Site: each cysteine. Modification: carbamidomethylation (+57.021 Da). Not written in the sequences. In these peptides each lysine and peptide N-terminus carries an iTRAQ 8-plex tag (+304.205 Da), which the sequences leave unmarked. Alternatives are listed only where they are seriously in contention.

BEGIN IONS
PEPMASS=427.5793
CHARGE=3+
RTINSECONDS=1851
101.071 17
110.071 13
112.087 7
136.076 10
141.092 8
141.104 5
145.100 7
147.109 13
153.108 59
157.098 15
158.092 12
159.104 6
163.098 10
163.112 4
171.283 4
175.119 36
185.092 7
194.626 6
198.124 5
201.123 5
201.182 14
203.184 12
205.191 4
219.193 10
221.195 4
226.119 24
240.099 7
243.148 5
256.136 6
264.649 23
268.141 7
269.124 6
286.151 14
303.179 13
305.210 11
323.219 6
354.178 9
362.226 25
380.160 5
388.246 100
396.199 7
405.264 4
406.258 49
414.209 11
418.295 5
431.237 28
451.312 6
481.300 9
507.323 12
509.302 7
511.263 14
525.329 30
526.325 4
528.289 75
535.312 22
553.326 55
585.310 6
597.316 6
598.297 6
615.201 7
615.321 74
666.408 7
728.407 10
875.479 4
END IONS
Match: TFISPQQR
Posterior probability: 99%
Modifications: only the fixed ones; Formula: C50[13C]7H93N16[15N]O16; Calculated mass: 1279.7191 Da; Mass error: -2.4 ppm; Share of listed intensity explained: 59%; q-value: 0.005; Stretches of unproven order: none
Peak annotations: {"y1 +R": 175.12, "y2 +Q": 303.18, "y3 +Q": 431.24, "y4 +P": 528.29, "y4++": 264.65, "y5 +S": 615.32, "y6 +I": 728.41, "y7 +F": 875.48, "b1 +T": 406.26, "b2 +F": 553.33, "b3 +I": 666.41, "y1-NH3": 158.09, "y2-NH3": 286.15, "y3-NH3": 414.21, "y4-NH3": 511.26, "y4-NH3++": 256.14, "y5-H2O": 597.32, "y5-NH3": 598.30, "b2-H2O": 535.31, "a2": 525.33, "internal-SP-CO": 157.10, "internal-SP": 185.09, "internal-PQ-CO": 198.12, "internal-IS": 201.12, "internal-PQ": 226.12, "internal-PQQ": 354.18, "immonium Q": 101.07, "immonium R-NH3": 112.09, "whole tag": 305.21}

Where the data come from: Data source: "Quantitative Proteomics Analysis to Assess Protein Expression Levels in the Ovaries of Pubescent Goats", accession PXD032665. Organism of origin: Capra hircus. Proteolysis: trypsin. The instrument was Q Exactive HF.